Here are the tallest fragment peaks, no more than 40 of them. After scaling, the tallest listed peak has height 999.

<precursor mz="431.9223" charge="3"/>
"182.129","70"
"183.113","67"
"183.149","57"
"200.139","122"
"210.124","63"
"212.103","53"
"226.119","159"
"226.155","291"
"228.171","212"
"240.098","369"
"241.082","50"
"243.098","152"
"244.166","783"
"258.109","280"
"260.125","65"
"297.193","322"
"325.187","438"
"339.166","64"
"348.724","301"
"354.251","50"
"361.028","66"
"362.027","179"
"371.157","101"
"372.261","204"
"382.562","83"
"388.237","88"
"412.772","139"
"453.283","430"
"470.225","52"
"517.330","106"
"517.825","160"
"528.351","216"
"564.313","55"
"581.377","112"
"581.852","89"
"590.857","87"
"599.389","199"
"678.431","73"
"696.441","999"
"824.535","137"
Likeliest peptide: (+42.01)-AEQVKPAGVKPK
Conf.: secure
Modifications: acetylation on the N-terminus
Chemical formula: C58H100N16O17
Monoisotopic mass: 1292.7452 Da
Matched intensity: 82%
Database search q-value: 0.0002
Protein: Photosystem P840 reaction center, large subunit (CT2020, Q8KAY0)
Position in protein: 2-13
Order taken from the database: G8-V9, P11-K12
Explained peaks:
* 696.441 = y7
* 244.166 = y2
* 325.187 = PAGV internal
* 453.283 = QVKP internal
* 240.098 = EQ-H2O internal
* 297.193 = KPA internal
* 348.724 = y7++
* 226.155 = y2-H2O
* 258.109 = EQ internal
* 528.351 = y5
* 228.171 = VK internal
* 372.261 = y3
* 599.389 = y6
* 517.825 = y10-NH3++
* 226.119 = PAG internal
* 243.098 = b2
* 412.772 = y8++
* 824.535 = y8
* 371.157 = b3
* 581.852 = y11-H2O++
* 590.857 = y11++
* 470.225 = b4
* 354.251 = y3-H2O

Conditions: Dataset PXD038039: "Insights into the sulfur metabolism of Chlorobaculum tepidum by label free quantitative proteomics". Source species: Chlorobaculum tepidum TLS. Experimental condition: material: extracellular sulfur globules; time: 40 hours post incubation. The protease used was trypsin. Fragmented by HCD.